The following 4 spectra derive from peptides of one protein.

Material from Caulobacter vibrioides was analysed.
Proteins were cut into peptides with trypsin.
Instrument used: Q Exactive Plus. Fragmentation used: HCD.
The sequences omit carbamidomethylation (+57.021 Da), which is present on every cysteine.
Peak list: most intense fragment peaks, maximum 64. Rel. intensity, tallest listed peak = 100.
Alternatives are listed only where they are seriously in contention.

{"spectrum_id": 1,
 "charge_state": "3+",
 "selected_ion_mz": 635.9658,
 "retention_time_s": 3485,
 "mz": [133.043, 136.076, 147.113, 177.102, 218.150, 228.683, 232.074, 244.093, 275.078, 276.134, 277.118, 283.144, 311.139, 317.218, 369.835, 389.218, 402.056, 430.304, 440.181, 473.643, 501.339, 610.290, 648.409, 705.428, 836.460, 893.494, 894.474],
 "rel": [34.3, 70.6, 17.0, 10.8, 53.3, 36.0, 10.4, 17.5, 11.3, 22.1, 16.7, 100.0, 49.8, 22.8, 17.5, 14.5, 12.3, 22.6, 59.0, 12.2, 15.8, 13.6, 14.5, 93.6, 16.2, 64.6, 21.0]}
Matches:
1) YFEVACNEGMGFALVAK: 99%
Peak labels: imm. C(cam) 133.043 | imm. Y 136.076 | y1 147.113 | y2 218.150 | int(AC) 232.074 | int(NE) 244.093 | int(CN) 275.078 | int(GFA) 276.134 | int(FE) 277.118 | a2 283.144 | b2 311.139 | y3 317.218 | int(GFAL) 389.218 | y4 430.304 | b3 440.181 | y5 501.339 | b5 610.290 | y6 648.409 | y7 705.428 | y9 893.494

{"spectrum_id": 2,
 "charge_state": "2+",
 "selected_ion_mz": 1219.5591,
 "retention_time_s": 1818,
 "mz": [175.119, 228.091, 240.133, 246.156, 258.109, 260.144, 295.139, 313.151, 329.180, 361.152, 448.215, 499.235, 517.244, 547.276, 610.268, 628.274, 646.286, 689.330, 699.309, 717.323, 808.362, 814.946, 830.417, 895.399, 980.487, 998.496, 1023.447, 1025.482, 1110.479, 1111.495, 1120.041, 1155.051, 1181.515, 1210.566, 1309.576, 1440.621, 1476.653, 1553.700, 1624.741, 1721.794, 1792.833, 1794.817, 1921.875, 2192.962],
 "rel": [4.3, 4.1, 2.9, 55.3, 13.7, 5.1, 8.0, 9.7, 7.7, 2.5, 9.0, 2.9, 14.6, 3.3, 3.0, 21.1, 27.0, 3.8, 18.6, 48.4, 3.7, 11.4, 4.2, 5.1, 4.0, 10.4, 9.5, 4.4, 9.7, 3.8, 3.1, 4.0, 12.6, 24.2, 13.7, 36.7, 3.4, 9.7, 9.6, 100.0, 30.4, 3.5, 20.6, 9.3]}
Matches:
1) EAGMKEAPAIMQASGASCTVSDAR: 99%
Peak labels: y1 175.119 | int(APA) 240.133 | y2 246.156 | b3 258.109 | int(MK) 260.144 | int(KEA) 329.180 | int(CTV) 361.152 | y4 448.215 | b5-H2O 499.235 | b5 517.244 | b6-H2O 628.274 | b6 646.286 | a7 689.330 | b7-H2O 699.309 | b7 717.323 | y7 808.362 | y8 895.399 | b10-H2O 980.487 | b10 998.496 | y10 1023.447 | y20^2 1025.482 | y11 1110.479 | y12 1181.515 | y13 1309.576 | y14 1440.621 | y15 1553.700 | y16 1624.741 | y17 1721.794 | y18 1792.833 | y19 1921.875 | b22 2192.962

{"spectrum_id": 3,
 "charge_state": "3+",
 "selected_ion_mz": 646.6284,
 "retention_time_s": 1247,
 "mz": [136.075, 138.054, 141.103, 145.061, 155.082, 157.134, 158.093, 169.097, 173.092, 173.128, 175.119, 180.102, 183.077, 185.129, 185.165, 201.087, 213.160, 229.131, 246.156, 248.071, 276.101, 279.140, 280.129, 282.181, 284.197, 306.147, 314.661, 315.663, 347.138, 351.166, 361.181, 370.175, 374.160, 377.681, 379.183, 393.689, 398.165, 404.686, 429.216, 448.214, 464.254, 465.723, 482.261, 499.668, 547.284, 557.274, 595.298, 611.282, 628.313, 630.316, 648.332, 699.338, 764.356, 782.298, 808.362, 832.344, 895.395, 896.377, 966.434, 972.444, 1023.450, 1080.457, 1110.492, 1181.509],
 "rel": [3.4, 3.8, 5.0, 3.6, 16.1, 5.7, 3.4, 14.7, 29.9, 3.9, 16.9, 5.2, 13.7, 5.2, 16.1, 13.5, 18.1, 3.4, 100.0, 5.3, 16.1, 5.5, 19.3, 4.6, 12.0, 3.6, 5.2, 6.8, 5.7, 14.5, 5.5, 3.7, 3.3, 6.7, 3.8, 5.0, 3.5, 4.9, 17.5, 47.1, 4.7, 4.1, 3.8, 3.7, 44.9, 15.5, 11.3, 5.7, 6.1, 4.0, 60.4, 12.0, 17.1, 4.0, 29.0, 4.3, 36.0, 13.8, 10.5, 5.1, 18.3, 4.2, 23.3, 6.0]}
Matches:
1) EAPAIM(+15.99)QASGASCTVSDAR: 99%
Peak labels: int(AP-CO) 141.103 | int(SG) 145.061 | int(AI-CO) 157.134 | y1-NH3 158.093 | int(AP) 169.097 | a2 173.092 | y1 175.119 | b2-H2O 183.077 | int(AI) 185.129 | b2 201.087 | y2-NH3 229.131 | y2 246.156 | int(SC) 248.071 | int(M(+15.99)Q) 276.101 | b3-H2O 280.129 | int(PAI) 282.181 | y6-H2O^2 315.663 | int(M(+15.99)QA) 347.138 | b4-H2O 351.166 | y3 361.181 | y7^2 404.686 | int(PAIM(+15.99)) 429.216 | y4 448.214 | b5-H2O 464.254 | b5 482.261 | y5 547.284 | int(PAIM(+15.99)Q) 557.274 | b6-H2O 611.282 | int(PAIM(+15.99)QA) 628.313 | y6-H2O 630.316 | y6 648.332 | y7 808.362 | y8 895.395 | y9 966.434 | b10 972.444 | y10 1023.450 | y11 1110.492 | y12 1181.509

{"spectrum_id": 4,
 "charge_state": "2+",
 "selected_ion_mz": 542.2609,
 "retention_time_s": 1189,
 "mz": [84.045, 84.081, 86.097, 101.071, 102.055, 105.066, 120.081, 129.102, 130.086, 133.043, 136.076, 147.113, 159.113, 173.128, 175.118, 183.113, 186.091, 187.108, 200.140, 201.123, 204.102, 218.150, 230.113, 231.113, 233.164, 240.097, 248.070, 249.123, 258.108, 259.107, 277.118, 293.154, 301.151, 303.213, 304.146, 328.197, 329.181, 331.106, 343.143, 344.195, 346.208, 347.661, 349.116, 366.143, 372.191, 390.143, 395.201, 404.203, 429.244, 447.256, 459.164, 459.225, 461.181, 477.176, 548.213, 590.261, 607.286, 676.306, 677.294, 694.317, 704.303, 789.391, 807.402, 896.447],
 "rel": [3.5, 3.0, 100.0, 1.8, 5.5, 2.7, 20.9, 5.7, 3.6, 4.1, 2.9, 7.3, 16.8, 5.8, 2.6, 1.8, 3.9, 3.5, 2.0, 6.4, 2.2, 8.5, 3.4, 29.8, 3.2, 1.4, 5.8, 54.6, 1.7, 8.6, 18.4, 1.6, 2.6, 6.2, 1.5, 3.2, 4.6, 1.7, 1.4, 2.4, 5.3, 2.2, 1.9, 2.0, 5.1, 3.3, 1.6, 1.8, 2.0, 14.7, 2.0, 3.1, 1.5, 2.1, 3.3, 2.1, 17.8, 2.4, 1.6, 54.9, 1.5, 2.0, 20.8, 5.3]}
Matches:
1) EFLSCTQAK: 99%
Peak labels: imm. E-H2O 84.045 | imm. K-NH3 84.081 | imm. L/I 86.097 | imm. Q 101.071 | a1 102.055 | imm. F 120.081 | y1-H2O 129.102 | y1-NH3 130.086 | imm. C(cam) 133.043 | y1 147.113 | y2-H2O 200.140 | y2-NH3 201.123 | y2 218.150 | int(TQ) 230.113 | int(SC) 248.070 | a2 249.123 | b2-H2O 259.107 | b2 277.118 | int(TQA) 301.151 | y5^2 304.146 | y3-H2O 328.197 | y3-NH3 329.181 | int(SCT-H2O) 331.106 | y3 346.208 | y6^2 347.661 | int(SCT) 349.116 | b3-H2O 372.191 | int(CTQ) 390.143 | y7-H2O^2 395.201 | y7^2 404.203 | y4-H2O 429.244 | y4 447.256 | b4-H2O 459.225 | int(CTQA) 461.181 | int(SCTQ) 477.176 | y5-NH3 590.261 | y5 607.286 | y6-H2O 676.306 | y6-NH3 677.294 | y6 694.317 | y7-H2O 789.391 | y7 807.402

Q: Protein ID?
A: Uncharacterized protein (CCNA_00398, A0A0H3C6R0).

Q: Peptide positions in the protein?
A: EAGMKEAPAIMQASGASCTVSDAR (44-67), EAPAIMQASGASCTVSDAR (49-67), YFEVACNEGMGFALVAK (79-95), EFLSCTQAK (429-437).

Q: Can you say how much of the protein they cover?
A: Residues covered: 50; residues in the protein: 452; coverage: 11%.